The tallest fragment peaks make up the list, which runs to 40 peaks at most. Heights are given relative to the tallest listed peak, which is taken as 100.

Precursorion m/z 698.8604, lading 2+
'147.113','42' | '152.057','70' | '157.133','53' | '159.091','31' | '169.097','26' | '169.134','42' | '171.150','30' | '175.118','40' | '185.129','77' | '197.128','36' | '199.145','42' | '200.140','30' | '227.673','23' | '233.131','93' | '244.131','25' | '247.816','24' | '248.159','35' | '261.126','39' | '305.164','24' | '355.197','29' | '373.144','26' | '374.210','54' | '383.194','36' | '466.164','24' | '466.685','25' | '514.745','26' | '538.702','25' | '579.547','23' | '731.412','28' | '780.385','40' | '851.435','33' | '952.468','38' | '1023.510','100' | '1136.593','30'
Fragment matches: {"y1": 147.113, "y2": 248.159, "y8": 780.385, "y10": 952.468, "y11": 1023.510, "y12": 1136.593, "b2": 261.126, "b3": 374.210, "b2-CH4SO": 197.128, "a2": 233.131, "int(ATA)": 244.131}
Best candidate: M(+15.99)LIATAGGN(+0.98)GFVTK (85%); or other (15%)
PTMs: oxidation on M1 and deamidation on N9 | Calculated monoisotopic mass: 1395.7068 Da | Mass error: -0.4 ppm | Explained intensity: 40% | Bonds covered: 6 of 13 | Source protein: DNA topoisomerase 4 subunit A (parC, Q1LKD0) | Position in protein: 626-639 | Species: Cupriavidus metallidurans

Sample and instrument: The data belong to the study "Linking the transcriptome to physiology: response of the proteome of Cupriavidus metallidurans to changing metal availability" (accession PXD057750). Source species: Cupriavidus metallidurans CH34. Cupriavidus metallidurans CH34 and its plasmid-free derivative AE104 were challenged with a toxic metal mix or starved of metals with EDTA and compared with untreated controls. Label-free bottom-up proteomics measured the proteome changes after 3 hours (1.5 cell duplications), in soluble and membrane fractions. Conditions of this sample: medium: Tris-buffered mineral salt medium with sodium gluconate. The protease here was trypsin. The measurements used Orbitrap Exploris 480 as the mass spectrometer and HCD for fragmentation.